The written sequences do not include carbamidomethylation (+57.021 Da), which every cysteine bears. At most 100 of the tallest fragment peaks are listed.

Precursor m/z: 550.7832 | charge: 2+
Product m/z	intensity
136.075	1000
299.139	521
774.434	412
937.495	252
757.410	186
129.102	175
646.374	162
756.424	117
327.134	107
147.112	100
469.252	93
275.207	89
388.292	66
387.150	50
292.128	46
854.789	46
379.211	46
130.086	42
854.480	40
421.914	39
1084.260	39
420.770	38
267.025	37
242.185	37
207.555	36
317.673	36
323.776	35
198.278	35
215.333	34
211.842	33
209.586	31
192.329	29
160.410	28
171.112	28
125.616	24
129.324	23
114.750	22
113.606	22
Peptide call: YYQEEIKK [near certain]
Modified residues: none; Formula: C51H77N11O16; Calculated monoisotopic mass: 1099.5550 Da; Bond coverage: 6 of 7; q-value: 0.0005; Organism: Flavobacterium johnsoniae; Precursor neutral mass: 1099.552 Da; Order not shown by the fragments: none
Fragment ions: y1-H2O (129.10), y1-NH3 (130.09), imm. Y (136.08), y1 (147.11), int(IK) (242.19), y2 (275.21), int(YQ) (292.13), a2 (299.14), b2 (327.13), y6-NH3++ (379.21), int(QEE) (387.15), y3 (388.29), y7++ (469.25), y5 (646.37), y6-H2O (756.42), y6-NH3 (757.41), y6 (774.43), y7 (937.50)

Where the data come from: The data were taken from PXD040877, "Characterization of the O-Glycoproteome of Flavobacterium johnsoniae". Organism of origin: Flavobacterium johnsoniae UW101. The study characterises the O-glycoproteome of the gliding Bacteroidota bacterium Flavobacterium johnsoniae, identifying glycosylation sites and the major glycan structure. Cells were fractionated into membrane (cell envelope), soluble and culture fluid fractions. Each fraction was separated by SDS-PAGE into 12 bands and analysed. Digest: trypsin. The mass spectrometer was Orbitrap Fusion Lumos.